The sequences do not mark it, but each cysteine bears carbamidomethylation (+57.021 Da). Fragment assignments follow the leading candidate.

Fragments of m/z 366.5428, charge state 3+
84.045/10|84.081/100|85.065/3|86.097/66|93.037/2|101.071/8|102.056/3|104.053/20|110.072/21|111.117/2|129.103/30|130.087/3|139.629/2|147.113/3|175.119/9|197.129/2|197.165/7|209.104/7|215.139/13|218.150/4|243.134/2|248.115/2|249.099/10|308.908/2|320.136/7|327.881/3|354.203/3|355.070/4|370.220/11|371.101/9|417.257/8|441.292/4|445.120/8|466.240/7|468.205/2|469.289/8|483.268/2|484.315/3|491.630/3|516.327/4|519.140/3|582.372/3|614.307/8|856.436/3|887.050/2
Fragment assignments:
147.113: y1+
218.150: y2+
483.268: y4+
614.307: y5+
243.134: y6+++
856.436: y7+
484.315: b4+
129.103: y1-H2O+
130.087: y1-NH3+
466.240: y4-NH3+
354.203: b3-NH3+
468.205: internal MQHA
84.045: Imm-E-H2O
84.081: Imm-K-NH3
86.097: Imm-L/I
101.071: Imm-Q
102.056: Imm-E
104.053: Imm-M
110.072: Imm-H
Sequence: KIELMQHAK
Est. probability: 99%
Other possibilities: nothing close
Elemental formula: C48H84N14O13S; Monoisotopic mass: 1096.6063 Da; Explained intensity: 68%; Backbone bonds with an ion: 6 of 8; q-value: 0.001; From protein: Large ribosomal subunit protein eL43 (RPL37A, O96184); Protein positions: 28-36

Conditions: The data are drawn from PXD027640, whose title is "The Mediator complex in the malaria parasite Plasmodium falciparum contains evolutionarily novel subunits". Sample from Plasmodium falciparum 3D7. Sample conditions: strain: 3D7; genotype: PfMed31 HA-tagged; treatment: bait: PfMed31-HA. The digestion used trypsin. Data were collected on Q Exactive.